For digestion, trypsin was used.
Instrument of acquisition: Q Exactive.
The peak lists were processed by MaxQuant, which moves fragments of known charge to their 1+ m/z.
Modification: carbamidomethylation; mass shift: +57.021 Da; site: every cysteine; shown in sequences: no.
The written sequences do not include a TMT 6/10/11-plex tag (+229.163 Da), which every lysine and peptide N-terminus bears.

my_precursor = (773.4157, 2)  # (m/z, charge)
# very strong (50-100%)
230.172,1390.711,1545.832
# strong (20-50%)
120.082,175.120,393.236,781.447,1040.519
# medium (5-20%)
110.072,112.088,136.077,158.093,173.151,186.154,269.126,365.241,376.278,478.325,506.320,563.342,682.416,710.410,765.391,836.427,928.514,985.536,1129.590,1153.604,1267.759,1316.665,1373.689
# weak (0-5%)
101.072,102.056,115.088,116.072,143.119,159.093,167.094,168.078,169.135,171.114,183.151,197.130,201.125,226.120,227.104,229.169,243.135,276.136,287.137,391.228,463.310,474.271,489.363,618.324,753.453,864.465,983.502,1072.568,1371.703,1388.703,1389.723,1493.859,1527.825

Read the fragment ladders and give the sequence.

Precursor m/z 773.4157, charge 2+, neutral mass 1544.817 Da.

Here is the y series, read from the C-terminus and starting from water plus a proton (19.018):
y1 175.120: +156.102 = R
y(n) 474.271: +299.151 = a gap that fits L/I + W (order open)
y(n) 618.324: +144.053 = a gap that fits G + S (order open)
y(n) 765.391: +147.067 = F
y(n) 836.427: +71.036 = A
y(n) 983.502: +147.075 = F
y(n) 1040.519: +57.017 = G
y(n) 1153.604: +113.085 = L/I
Going from the last y ion to the whole peptide (MH+): 392.22 = Y with the terminal +229.16

b fragments, read from the N-terminus, starting with one proton (1.007):
b1 393.236: +392.229 = Y with the terminal +229.16
b2 506.320: +113.084 = L/I
b3 563.342: +57.022 = G
b4 710.410: +147.068 = F
b5 781.447: +71.037 = A
b6 928.514: +147.067 = F
b7 985.536: +57.022 = G
b8 1072.568: +87.032 = S
b9 1129.590: +57.022 = G
b11 1371.703: +242.113 = a gap that fits E + L/I, or N + Q (order open)
Difference between MH+ less water and the last b ion: 156.11 = R

From these steps alone: YLGFAFGSG[242.113]R. L stands for leucine or isoleucine, which have the same mass.

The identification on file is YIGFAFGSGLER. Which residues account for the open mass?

- LE: calculated 242.127, observed 242.113
Calculated mass 1544.819 Da; observed 1544.817 Da.

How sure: 99%
Assignments:
  102.06 imm E
  112.09 imm R-NH3
  120.08 imm F
  136.08 imm Y
  143.12 internal IG-CO
  158.09 y1-NH3
  171.11 internal IG
  175.12 y1
  230.17 intact tag
  243.14 internal LE
  276.14 internal GFA
  287.14 y2-NH3
  365.24 a1
  393.24 b1
  474.27 y4
  478.33 a2
  506.32 b2
  563.34 b3
  618.32 y6
  682.42 a4
  710.41 b4
  753.45 a5
  765.39 y7
  781.45 b5
  836.43 y8
  928.51 b6
  983.50 y9
  985.54 b7
  1040.52 y10
  1072.57 b8
  1129.59 b9
  1153.60 y11
  1371.70 b11
  1545.83 prec